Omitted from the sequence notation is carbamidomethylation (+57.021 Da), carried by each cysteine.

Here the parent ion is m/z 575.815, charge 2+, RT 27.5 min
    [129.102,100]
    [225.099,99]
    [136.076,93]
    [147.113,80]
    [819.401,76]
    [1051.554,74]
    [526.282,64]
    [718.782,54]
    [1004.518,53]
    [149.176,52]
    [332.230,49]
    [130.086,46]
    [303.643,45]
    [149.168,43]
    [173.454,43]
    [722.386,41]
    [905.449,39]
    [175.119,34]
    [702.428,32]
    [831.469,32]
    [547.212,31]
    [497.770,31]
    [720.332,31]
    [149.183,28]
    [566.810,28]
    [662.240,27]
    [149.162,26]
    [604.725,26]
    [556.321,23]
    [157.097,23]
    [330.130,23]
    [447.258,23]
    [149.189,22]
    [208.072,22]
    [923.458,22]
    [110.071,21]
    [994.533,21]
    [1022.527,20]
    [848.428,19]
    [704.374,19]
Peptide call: VGYEVRDGKK
Assignment confidence: very high
Mods: none | Chemical formula: C50H83N15O16 | Calculated monoisotopic mass: 1149.6142 Da | Intensity explained: 52% | Bond coverage: 7 of 9 | Protein match: Large ribosomal subunit protein uL24 (rplX, Q8RIG6) | Residues whose order the peaks leave open: V5-R6, G8-K9
Fragment annotation: 147.113 y1+, 332.230 y3+, 447.258 y4+, 702.428 y6+, 831.469 y7+, 994.533 y8+, 497.770 y8++, 1051.554 y9+, 526.282 y9++, 157.097 b2+, 704.374 b6+, 819.401 b7+, 1004.518 b9+, 130.086 y1-NH3+, 129.102 a2+, 566.810 parent-H2O++, 136.076 immonium Y

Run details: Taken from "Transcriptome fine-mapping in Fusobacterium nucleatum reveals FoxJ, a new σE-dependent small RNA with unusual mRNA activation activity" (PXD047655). The sample material stems from Fusobacterium nucleatum subsp. nucleatum ATCC 23726. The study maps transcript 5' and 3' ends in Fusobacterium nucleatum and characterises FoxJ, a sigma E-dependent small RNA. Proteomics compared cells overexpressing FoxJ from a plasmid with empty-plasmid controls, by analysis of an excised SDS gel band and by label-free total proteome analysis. Recorded for this sample: strain: ATCC 23726; material: cells; genome: NZ_CP028109.1. Digestion of the proteins employed trypsin. MS instrument: Orbitrap Fusion | fragmentation: HCD.